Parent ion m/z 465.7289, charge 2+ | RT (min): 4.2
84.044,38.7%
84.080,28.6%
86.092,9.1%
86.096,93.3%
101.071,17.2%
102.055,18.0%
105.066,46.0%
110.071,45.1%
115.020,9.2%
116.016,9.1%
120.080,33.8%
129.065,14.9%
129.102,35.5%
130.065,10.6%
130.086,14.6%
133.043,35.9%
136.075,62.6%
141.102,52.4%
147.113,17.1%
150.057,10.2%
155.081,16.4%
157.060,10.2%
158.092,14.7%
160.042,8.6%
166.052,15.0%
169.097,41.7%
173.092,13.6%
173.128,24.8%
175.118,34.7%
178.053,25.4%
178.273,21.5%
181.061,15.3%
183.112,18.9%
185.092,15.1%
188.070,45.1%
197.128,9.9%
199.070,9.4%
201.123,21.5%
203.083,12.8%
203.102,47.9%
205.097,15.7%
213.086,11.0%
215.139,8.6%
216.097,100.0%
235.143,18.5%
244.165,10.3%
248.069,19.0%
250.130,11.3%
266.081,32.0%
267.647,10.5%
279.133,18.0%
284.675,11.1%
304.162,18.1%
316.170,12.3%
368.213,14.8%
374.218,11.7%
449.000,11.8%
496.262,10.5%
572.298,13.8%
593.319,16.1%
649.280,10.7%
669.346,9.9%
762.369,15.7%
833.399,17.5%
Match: PALSEEER
Confidence: medium
Fragment ions:
84.044,38.7% <imm. E-H2O>
84.080,28.6% <?>
86.092,9.1% <?>
86.096,93.3% <imm. L/I>
101.071,17.2% <?>
102.055,18.0% <imm. E>
105.066,46.0% <?>
110.071,45.1% <?>
115.020,9.2% <?>
116.016,9.1% <?>
120.080,33.8% <?>
129.065,14.9% <?>
129.102,35.5% <?>
130.065,10.6% <?>
130.086,14.6% <?>
133.043,35.9% <?>
136.075,62.6% <?>
141.102,52.4% <a2>
147.113,17.1% <?>
150.057,10.2% <?>
155.081,16.4% <?>
157.060,10.2% <?>
158.092,14.7% <y1-NH3>
160.042,8.6% <?>
166.052,15.0% <?>
169.097,41.7% <b2>
173.092,13.6% <?>
173.128,24.8% <?>
175.118,34.7% <y1>
178.053,25.4% <?>
178.273,21.5% <?>
181.061,15.3% <?>
183.112,18.9% <?>
185.092,15.1% <?>
188.070,45.1% <?>
197.128,9.9% <?>
199.070,9.4% <?>
201.123,21.5% <?>
203.083,12.8% <?>
203.102,47.9% <?>
205.097,15.7% <?>
213.086,11.0% <?>
215.139,8.6% <?>
216.097,100.0% <?>
235.143,18.5% <?>
244.165,10.3% <?>
248.069,19.0% <?>
250.130,11.3% <?>
266.081,32.0% <?>
267.647,10.5% <?>
279.133,18.0% <?>
284.675,11.1% <?>
304.162,18.1% <y2>
316.170,12.3% <?>
368.213,14.8% <?>
374.218,11.7% <?>
449.000,11.8% <?>
496.262,10.5% <?>
572.298,13.8% <?>
593.319,16.1% <?>
649.280,10.7% <y5>
669.346,9.9% <?>
762.369,15.7% <y6>
833.399,17.5% <y7>

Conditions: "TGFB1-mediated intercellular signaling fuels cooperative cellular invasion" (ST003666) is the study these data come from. Sample organism: Homo sapiens. Conditioned media from leader and follower cultures; label-free LC-MS/MS proteomics on Orbitrap Fusion Lumos, searched against human UniProtKB/Swiss-Prot. Experimental condition: material: conditioned medium; strain: follower subpopulation. Digested with trypsin. Precursors were fragmented using HCD; instrument: Thermo Orbitrap Fusion Lumos Tribrid.